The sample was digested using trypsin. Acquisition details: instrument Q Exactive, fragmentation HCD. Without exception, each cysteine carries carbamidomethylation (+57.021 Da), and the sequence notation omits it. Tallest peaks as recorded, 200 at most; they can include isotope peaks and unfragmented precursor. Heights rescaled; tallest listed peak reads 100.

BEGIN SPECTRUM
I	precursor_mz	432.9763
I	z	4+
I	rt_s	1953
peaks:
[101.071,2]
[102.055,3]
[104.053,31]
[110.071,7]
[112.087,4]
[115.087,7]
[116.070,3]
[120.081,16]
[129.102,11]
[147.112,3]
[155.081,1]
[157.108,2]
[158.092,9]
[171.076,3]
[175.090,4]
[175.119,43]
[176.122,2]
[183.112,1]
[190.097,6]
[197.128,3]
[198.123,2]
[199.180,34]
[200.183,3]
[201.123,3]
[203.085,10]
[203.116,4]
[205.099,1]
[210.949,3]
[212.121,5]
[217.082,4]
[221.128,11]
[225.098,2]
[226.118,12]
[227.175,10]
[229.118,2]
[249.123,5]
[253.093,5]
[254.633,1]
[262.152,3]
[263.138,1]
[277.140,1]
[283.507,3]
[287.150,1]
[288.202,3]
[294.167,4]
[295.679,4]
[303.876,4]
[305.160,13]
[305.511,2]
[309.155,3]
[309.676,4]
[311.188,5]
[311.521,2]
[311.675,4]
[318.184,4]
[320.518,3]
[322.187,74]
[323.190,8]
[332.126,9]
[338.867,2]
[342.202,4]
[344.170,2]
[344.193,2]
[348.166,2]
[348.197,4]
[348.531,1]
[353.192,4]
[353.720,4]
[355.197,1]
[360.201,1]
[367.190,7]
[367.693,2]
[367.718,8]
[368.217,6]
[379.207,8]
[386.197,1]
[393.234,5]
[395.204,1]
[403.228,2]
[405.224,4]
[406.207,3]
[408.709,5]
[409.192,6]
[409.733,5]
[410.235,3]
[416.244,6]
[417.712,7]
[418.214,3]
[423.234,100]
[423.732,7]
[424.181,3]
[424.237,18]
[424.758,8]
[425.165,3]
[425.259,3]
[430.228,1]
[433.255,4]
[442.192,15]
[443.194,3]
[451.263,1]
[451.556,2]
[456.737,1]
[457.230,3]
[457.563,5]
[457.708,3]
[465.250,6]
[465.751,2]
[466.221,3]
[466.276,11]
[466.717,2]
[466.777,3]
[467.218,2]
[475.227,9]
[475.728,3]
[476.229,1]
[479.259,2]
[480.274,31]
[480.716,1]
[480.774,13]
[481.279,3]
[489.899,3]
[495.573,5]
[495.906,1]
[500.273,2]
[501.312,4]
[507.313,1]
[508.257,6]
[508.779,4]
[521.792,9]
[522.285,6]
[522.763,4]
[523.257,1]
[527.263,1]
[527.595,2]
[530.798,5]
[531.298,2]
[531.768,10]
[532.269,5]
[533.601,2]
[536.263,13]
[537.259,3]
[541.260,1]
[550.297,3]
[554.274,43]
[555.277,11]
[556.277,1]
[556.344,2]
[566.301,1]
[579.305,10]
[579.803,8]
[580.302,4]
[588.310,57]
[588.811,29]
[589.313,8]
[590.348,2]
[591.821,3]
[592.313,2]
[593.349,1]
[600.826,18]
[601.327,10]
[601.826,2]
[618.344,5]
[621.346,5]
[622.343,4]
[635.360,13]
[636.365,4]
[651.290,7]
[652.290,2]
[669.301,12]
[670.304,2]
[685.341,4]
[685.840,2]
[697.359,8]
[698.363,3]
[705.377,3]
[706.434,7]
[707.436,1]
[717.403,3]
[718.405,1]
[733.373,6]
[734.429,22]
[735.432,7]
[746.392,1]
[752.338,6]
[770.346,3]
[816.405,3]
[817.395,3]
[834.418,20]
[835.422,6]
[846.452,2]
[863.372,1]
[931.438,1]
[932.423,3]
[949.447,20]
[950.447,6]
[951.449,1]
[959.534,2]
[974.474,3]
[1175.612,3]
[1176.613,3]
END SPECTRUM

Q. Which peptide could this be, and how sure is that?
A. LLDHRVPQTDMTFR
Confidence: secure, 99%
Alternative assignments: nothing close

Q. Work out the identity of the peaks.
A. y1+ at 175.119, y2+ at 322.187, y3+ at 423.234, y3++ at 212.121, y4+ at 554.274, y5+ at 669.301, y6+ at 770.346, b2+ at 227.175, b3+ at 342.202, b4+ at 479.259, b5+ at 635.360, b5++ at 318.184, b6+ at 734.429, b6++ at 367.718, b7++ at 416.244, b8+ at 959.534, b8++ at 480.274, b8+++ at 320.518, b9++ at 530.798, b10+ at 1175.612, b10++ at 588.310, y1-H2O+ at 157.108, y1-NH3+ at 158.092, y2-NH3+ at 305.160, y3-H2O+ at 405.224, y3-NH3+ at 406.207, y3-H2O++ at 203.116, y4-H2O+ at 536.263, y5-H2O+ at 651.290, y6-H2O+ at 752.338, y11-H2O++ at 685.341, b6-NH3+ at 717.403, b9-H2O++ at 521.792, b9-NH3++ at 522.285, b10-H2O++ at 579.305, a2+ at 199.180, a4+ at 451.263, a6+ at 706.434, int(VP) at 197.128, int(PQ-CO) at 198.123, int(LD-CO) at 201.123, int(TD) at 217.082, int(TF-CO) at 221.128, int(DH-CO) at 225.098, int(PQ) at 226.118, int(LD) at 229.118, int(TF) at 249.123, int(DH) at 253.093, int(HR) at 294.167, int(HRV) at 393.234, int(DHR) at 409.192, int(PQTD) at 442.192, int(DHRV) at 508.257, imm Q at 101.071, imm M at 104.053, imm H at 110.071, imm R-NH3 at 112.087, imm F at 120.081, y1+ isotope at 176.122, a2+ isotope at 200.183, y2+ isotope at 323.190, b6++ isotope at 368.217, y3+ isotope at 424.237, int(PQTD) isotope at 443.194, b8++ isotope at 480.774, b8++ 2nd isotope at 481.279, b9++ isotope at 531.298, y4+ isotope at 555.277, y4+ 2nd isotope at 556.277, b10-H2O++ isotope at 579.803, b10-H2O++ 2nd isotope at 580.302, b10++ isotope at 588.811, b10++ 2nd isotope at 589.313, b5+ isotope at 636.365, y5-H2O+ isotope at 652.290, y5+ isotope at 670.304, y11-H2O++ isotope at 685.840, a6+ isotope at 707.436, b6-NH3+ isotope at 718.405, b6+ isotope at 735.432, b10+ isotope at 1176.613

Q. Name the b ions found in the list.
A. b2, b3, b4, b5, b6, b7, b8, b9 and b10.